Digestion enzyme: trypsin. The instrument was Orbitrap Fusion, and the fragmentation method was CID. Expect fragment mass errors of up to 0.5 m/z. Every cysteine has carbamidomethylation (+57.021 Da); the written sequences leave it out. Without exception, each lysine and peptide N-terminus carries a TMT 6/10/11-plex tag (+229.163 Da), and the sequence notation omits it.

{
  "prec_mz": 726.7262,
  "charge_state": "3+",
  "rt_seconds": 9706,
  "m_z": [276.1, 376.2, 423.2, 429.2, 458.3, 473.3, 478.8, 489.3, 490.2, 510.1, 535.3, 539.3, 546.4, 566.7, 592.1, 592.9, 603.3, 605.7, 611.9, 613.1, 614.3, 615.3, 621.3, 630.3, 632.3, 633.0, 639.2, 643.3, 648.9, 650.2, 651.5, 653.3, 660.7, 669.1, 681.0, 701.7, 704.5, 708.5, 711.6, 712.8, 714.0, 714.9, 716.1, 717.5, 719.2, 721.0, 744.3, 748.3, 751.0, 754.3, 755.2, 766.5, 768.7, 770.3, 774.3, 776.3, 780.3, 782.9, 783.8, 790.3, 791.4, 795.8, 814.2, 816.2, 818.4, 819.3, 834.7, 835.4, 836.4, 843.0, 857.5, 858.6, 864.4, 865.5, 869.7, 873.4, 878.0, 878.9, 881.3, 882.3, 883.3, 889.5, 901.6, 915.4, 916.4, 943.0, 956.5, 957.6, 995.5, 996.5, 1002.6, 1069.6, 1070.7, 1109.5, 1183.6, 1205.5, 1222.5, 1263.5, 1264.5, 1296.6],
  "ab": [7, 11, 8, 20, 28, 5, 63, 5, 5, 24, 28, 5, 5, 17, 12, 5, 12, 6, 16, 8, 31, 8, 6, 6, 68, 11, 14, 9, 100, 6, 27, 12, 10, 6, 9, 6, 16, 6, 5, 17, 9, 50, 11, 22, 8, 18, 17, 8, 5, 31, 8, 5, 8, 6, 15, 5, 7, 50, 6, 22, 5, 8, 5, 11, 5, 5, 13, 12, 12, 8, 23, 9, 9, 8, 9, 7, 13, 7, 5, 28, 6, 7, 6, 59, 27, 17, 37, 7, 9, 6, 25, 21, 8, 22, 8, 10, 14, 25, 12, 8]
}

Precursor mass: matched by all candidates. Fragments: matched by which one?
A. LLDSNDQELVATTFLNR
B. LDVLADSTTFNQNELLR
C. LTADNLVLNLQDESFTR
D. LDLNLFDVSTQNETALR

It is C, LTADNLVLNLQDESFTR.

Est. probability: 99%
Identified fragments:
276.1,y2+
423.2,y3+
510.1,y4+
639.2,y5+
754.3,y6+
882.3,y7+
995.5,y8+
1109.5,y9+
1222.5,y10+
611.9,y10++
630.3,b4+
744.3,b5+
857.5,b6+
956.5,b7+
478.8,b7++
1069.6,b8+
535.3,b8++
1183.6,b9+
648.9,b10++
770.3,b12++
835.4,b13++
1002.6,b16++
621.3,y5-H2O+
1205.5,y10-NH3+
943.0,b15-H2O++
721.0,precursor-H2O+++
755.2,y6+ isotope
858.6,b6+ isotope
883.3,y7+ isotope
957.6,b7+ isotope
996.5,y8+ isotope
1070.7,b8+ isotope